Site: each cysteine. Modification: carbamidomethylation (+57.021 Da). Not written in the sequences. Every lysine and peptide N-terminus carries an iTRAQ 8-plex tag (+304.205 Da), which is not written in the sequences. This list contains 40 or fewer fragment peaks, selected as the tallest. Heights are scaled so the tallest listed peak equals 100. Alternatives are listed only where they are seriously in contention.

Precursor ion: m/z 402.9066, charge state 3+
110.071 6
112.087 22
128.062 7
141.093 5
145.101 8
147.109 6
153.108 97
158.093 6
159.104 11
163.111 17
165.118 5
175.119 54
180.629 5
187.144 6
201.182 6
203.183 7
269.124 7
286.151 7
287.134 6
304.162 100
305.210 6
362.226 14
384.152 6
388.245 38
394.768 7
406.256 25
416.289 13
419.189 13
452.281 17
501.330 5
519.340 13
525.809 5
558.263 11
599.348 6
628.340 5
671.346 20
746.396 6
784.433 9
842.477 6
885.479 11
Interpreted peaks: y1 +R = 175.119, y2 +E = 304.162, y3 +D = 419.189, b1 +T = 406.256, b2 +L = 519.340, b4^2 +LR = 394.768, b5^2 +D = 452.281, y1-NH3 = 158.093, y2-H2O = 286.151, y2-NH3 = 287.134, y4-NH3 = 558.263, y5-NH3 = 671.346, y6-NH3 = 784.433, b2-H2O = 501.330, imm R-NH3 = 112.087, tag ion = 305.210
Match: TLLRDER (99%)
Modifications: only the fixed ones; Calculated monoisotopic mass: 1205.7035 Da; Mass error: -4.6 ppm

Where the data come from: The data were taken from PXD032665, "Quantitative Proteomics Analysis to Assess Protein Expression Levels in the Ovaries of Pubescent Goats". The sample was sourced from Capra hircus. Experimental condition: strain: Anhui white goat; material: ovary; itraq mix: prepubertal and pubertal ovaries. The proteins underwent trypsin digestion. What were the spectra measured on? Q Exactive HF.